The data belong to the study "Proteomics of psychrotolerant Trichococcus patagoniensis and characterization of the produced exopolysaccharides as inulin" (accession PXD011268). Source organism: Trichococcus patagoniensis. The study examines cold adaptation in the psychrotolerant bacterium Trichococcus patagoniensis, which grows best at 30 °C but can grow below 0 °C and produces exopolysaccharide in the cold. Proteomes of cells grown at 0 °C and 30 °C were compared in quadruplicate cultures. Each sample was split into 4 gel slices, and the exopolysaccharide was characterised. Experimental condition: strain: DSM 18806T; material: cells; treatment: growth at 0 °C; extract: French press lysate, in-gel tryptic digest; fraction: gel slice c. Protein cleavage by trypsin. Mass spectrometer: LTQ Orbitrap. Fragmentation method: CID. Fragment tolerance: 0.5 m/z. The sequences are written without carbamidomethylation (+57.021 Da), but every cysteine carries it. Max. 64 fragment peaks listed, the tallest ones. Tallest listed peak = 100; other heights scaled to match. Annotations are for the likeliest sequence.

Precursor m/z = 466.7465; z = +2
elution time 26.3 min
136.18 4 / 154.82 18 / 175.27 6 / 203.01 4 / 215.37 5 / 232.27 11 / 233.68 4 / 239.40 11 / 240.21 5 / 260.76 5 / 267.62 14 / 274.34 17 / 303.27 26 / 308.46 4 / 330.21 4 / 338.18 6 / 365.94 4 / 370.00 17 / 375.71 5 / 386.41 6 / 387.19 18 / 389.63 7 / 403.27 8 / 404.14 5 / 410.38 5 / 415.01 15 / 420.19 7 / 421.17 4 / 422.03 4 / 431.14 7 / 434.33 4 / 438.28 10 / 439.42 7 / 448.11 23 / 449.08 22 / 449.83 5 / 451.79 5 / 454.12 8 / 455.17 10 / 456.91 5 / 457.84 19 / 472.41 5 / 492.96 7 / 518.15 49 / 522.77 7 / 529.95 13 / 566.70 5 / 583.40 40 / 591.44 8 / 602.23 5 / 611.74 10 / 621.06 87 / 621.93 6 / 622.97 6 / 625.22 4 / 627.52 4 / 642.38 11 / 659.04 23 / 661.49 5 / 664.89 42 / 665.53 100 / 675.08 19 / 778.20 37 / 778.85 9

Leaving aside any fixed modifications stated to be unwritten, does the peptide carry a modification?
No, none to report.

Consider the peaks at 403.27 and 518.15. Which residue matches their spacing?
Subtraction gives 114.88, which matches the residue mass of aspartate (D) (115.03).

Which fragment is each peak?
  403.27 y(3)
  518.15 y(4)
  664.89 y(5)
  778.20 y(6)
  438.28 y(7)++
  154.82 b(2)
  415.01 b(4)
  529.95 b(5)
  659.04 b(6)
  457.84 p-H2O++

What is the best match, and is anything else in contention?
GPIFDEVR
Conf.: 99%

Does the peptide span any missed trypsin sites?
No missed cleavages.

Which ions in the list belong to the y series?
y3, y4, y5, y6 and y7.

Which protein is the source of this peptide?
Xaa-Pro aminopeptidase (C8U37_10998, A0A2T5IKI3), residues 73 to 80.